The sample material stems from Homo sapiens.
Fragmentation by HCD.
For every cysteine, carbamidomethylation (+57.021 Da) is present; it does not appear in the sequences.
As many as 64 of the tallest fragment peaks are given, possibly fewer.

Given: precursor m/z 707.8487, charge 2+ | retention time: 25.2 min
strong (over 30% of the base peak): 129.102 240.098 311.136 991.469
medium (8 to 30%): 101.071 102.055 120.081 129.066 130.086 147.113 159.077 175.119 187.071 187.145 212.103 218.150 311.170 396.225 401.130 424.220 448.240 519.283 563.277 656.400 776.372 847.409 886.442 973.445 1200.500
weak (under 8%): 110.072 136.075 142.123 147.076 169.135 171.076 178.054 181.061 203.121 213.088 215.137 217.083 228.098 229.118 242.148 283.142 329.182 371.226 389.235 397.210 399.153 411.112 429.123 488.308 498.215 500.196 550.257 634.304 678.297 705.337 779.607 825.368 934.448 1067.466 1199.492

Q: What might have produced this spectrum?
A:
1. [Gln->pyro-Glu]-QQALGSAAADATEAK - good

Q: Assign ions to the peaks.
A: {"311.14": "b3", "240.10": "b2", "129.10": "y1-H2O", "991.47": "y11", "159.08": "int SA", "101.07": "immonium Q", "147.11": "y1", "776.37": "y8", "102.06": "immonium E", "187.07": "int AD", "448.24": "y4", "130.09": "y1-NH3", "218.15": "y2", "847.41": "y9", "212.10": "a2", "396.23": "a4", "424.22": "b4", "934.45": "y10", "283.14": "a3", "242.15": "int ALG", "634.30": "y6", "550.26": "b6-H2O", "705.34": "y7", "329.18": "y3-H2O"}

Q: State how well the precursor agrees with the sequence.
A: m/z calculated: 707.8441. Resulting error: +6.5 ppm.

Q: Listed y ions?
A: y1, y2, y4, y6, y7, y8, y9, y10 and y11.